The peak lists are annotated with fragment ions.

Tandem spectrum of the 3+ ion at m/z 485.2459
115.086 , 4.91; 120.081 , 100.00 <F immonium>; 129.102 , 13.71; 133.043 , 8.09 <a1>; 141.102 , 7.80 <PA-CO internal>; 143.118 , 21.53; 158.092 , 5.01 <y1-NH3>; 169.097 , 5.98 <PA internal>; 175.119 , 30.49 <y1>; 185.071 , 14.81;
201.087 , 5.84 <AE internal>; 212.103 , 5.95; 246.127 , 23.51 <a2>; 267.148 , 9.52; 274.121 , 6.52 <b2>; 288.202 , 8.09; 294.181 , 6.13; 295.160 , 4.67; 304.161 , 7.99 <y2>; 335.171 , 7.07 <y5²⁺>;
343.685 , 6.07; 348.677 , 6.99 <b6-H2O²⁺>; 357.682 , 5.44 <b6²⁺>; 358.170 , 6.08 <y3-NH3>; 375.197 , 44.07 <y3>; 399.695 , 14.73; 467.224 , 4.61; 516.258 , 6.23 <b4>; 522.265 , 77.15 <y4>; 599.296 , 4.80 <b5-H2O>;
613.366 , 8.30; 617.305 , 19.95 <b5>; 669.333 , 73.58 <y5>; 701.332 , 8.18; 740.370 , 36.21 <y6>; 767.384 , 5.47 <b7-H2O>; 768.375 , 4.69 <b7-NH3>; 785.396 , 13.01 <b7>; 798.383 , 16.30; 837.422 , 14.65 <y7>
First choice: C[Carbamidomethyl]LKNTPAFFAER (0.99)
Modifications: carbamidomethylation on C1
Chemical formula: C65H100N18O18S
Precursor error: -1.7 ppm
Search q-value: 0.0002
Protein's organism: Homo sapiens

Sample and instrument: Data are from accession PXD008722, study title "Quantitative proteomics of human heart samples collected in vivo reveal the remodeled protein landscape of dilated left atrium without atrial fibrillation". This sample is of Homo sapiens origin. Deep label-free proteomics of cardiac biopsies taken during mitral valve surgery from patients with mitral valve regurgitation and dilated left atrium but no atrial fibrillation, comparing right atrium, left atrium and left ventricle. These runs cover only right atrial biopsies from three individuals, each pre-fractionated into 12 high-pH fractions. Conditions of this sample: material: right atrium biopsy; clinical group: mitral valve regurgitation; fraction: 12. Proteins were cut into peptides with trypsin. The spectra come from Q Exactive, and fragmentation was by HCD.